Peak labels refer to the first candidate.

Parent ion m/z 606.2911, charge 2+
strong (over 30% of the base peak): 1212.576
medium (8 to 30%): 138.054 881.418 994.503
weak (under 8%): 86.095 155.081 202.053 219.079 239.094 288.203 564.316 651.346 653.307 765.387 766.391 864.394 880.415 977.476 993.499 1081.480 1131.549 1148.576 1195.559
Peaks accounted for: [(288.203, "y2 +RL"), (564.316, "y4 +FE"), (651.346, "y5 +S"), (765.387, "y6 +N"), (880.415, "y7 +D"), (993.499, "y8 +L"), (219.079, "b2 +AM[Oxidation]"), (155.081, "b2-CH4SO"), (86.095, "imm. L/I")]
Peptide: AM[Oxidation]LDNSFERL
Assignment confidence: strong, 90%
Alternative assignments: -
PTMs: oxidation on M2
Chemical formula: C51H82N14O18S
Explained intensity: 12%
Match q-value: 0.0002
Protein: R3H domain-containing protein 4 (R3HDM4, Q96D70)
Observed mass: 1210.568 Da

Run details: The specimen is from Homo sapiens. Recorded for this sample: run type: fraction series; strain: SK-N-MC expressing HLA-A*02:01; material: cells; health: Ewing sarcoma; treatment: untreated; extract: HLA class I peptides (bb7.2 immunoprecipitation); fraction: 4. Enzyme: none (no digestion step). The measurements were made on Orbitrap Fusion.